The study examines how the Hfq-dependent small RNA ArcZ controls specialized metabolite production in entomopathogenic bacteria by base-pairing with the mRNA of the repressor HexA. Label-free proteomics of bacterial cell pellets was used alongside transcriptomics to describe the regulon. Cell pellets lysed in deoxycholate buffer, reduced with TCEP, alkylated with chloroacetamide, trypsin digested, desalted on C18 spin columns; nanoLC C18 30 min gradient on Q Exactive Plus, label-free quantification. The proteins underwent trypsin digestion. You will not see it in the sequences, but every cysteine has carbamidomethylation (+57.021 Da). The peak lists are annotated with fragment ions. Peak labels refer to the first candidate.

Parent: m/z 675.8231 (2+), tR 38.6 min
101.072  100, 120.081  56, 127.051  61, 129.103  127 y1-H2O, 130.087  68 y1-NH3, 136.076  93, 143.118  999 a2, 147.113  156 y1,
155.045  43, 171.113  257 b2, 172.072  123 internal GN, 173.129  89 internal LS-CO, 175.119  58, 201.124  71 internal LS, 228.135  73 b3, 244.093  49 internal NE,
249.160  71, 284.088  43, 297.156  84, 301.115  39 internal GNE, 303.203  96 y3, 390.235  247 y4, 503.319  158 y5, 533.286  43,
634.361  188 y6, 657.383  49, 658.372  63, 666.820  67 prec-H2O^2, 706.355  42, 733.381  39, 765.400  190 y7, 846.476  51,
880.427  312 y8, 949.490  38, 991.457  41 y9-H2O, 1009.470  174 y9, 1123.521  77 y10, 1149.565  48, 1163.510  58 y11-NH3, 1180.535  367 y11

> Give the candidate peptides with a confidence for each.
GIGNEDMMLSGVK, 0.99

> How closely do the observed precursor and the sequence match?
The computed m/z is 675.8232; the error is therefore -0.2 ppm.